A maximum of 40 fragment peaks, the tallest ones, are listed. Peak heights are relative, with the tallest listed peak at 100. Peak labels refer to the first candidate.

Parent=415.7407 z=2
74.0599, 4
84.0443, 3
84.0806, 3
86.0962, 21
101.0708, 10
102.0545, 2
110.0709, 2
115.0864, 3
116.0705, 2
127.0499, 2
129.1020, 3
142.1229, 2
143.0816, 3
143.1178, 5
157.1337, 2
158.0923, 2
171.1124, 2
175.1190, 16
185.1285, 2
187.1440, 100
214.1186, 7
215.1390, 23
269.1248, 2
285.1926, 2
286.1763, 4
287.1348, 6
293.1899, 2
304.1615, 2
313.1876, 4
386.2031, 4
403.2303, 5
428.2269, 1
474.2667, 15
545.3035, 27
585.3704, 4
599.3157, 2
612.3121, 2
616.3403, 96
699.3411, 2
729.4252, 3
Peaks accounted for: {"175.1190": "y1 +R", "304.1615": "y2 +E", "403.2303": "y3 +V", "474.2667": "y4 +A", "545.3035": "y5 +A", "616.3403": "y6 +A", "729.4252": "y7 +L", "215.1390": "b2 +TL", "286.1763": "b3 +A", "158.0923": "y1-NH3", "287.1348": "y2-NH3", "386.2031": "y3-NH3", "599.3157": "y6-NH3", "74.0599": "a1", "187.1440": "a2", "115.0864": "int AA-CO", "143.0816": "int AA", "143.1178": "int AV-CO", "157.1337": "int LA-CO", "171.1124": "int AV", "185.1285": "int LA", "214.1186": "int AAA", "313.1876": "int AAAV", "84.0443": "imm. E-H2O", "86.0962": "imm. L/I", "102.0545": "imm. E"}
Suggested sequence: TLAAAVER (almost certain, 99%)
Theoretical neutral mass: 829.4658 Da
Precursor mass error: +1.3 ppm
Cleavages seen: 7 of 7
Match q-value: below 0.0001
From protein: Rhoptry protein ROP9 (ROP9, S8F3X8)
Species: Toxoplasma gondii
Observed mass: 829.467 Da
Order taken from the database: none

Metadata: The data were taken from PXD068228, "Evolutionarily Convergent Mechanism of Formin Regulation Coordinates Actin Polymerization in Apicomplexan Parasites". Organism(s): Toxoplasma gondii ME49. The sample was digested using trypsin. Instrument used: Orbitrap Eclipse.